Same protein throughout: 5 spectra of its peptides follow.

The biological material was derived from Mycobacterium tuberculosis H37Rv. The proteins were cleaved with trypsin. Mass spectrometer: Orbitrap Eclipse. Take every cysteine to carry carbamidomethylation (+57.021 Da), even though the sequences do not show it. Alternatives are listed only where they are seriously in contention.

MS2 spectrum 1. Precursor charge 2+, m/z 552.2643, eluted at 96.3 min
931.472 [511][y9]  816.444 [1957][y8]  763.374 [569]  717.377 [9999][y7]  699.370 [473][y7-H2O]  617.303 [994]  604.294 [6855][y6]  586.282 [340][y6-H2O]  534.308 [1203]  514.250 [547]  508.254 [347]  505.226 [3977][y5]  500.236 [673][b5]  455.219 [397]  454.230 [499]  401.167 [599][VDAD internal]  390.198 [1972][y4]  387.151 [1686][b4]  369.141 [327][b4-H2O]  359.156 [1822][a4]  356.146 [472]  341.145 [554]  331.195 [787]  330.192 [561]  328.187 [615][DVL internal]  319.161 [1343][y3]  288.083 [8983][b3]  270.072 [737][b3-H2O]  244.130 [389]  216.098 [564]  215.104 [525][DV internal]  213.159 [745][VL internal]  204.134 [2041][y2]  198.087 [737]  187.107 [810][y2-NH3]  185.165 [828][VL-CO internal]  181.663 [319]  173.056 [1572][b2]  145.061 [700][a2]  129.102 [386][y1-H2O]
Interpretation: DGDVLVDADGK
Certainty: very high

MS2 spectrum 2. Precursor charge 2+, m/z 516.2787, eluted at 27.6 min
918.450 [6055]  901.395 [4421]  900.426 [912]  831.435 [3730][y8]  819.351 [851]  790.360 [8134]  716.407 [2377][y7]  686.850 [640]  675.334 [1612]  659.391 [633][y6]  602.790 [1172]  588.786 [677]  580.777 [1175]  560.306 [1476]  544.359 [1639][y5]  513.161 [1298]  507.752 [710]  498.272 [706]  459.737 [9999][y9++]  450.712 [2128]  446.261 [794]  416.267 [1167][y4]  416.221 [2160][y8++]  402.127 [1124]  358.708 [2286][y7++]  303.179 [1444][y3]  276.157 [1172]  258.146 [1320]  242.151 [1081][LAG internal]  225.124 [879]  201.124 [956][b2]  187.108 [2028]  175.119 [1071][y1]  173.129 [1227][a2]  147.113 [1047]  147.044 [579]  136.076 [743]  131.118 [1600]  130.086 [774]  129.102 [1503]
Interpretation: ISDGDKLAGR
Certainty: very high

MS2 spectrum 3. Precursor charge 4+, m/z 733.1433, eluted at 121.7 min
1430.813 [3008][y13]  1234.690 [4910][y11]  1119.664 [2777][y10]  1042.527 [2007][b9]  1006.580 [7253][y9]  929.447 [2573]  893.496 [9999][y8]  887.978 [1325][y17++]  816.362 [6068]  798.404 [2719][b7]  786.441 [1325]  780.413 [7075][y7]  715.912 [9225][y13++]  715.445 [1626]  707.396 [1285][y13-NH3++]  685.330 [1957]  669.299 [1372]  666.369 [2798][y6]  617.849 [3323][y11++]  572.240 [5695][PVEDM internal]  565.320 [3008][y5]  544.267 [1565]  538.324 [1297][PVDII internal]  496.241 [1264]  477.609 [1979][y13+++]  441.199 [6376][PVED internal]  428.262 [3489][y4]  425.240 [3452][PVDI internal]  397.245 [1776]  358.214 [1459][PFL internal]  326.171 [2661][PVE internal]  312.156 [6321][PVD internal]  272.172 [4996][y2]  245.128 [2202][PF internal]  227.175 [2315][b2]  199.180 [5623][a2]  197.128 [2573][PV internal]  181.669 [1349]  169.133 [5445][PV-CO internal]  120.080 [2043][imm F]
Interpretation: ILPVEDMPFLADGTPVDIILNTHGVPR
Certainty: very high

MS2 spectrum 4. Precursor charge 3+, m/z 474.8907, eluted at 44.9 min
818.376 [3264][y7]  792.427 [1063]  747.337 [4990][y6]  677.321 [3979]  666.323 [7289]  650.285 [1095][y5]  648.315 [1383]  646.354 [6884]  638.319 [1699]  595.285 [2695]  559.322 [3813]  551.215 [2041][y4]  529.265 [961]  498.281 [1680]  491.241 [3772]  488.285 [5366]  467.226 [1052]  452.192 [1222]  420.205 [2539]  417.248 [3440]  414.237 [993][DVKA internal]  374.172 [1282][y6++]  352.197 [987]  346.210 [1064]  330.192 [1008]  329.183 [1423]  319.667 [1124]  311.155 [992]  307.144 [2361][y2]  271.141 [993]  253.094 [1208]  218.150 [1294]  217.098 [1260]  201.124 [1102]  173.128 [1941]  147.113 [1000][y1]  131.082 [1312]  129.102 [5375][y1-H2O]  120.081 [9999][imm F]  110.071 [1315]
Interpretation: FDDVKAPVDECK
Certainty: very high
Looks chimeric with: TLHDQALSAAAQAK, charge 3, m/z 475.59; its peaks: y2 218.150, y3 346.210, b3 352.197, y4 417.248, b4 467.226, y5 488.285, y6 559.322, b5 595.285, y7 646.354, b6 666.323

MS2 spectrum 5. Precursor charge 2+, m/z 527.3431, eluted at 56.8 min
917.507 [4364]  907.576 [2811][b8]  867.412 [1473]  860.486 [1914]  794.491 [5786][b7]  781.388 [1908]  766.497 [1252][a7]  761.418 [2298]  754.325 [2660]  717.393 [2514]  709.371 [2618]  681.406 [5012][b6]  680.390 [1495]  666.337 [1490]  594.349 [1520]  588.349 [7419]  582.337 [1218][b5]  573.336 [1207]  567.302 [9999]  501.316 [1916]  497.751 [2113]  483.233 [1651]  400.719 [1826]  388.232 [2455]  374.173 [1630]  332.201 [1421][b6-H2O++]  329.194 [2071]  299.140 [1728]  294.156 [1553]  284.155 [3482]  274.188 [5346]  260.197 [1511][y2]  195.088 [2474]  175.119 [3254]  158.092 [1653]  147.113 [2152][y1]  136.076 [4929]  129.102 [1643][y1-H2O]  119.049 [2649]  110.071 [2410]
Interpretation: RQPVTVLLK
Certainty: very high
Looks chimeric with: HGVITSADVR, charge 2, m/z 527.79; its peaks: y1 175.119, b2 195.088, y2 274.188, b3 294.156, y7 761.418, b8 781.388, y8 860.486, y9 917.507

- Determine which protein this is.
  DNA-directed RNA polymerase subunit beta (rpoB, P9WGY9).

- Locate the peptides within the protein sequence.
  FDDVKAPVDECK (112-123), RQPVTVLLK (231-239), ISDGDKLAGR (879-888), ILPVEDMPFLADGTPVDIILNTHGVPR (898-924), DGDVLVDADGK (997-1007).

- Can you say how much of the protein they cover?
  A total of 69 of 1178 residues (6%).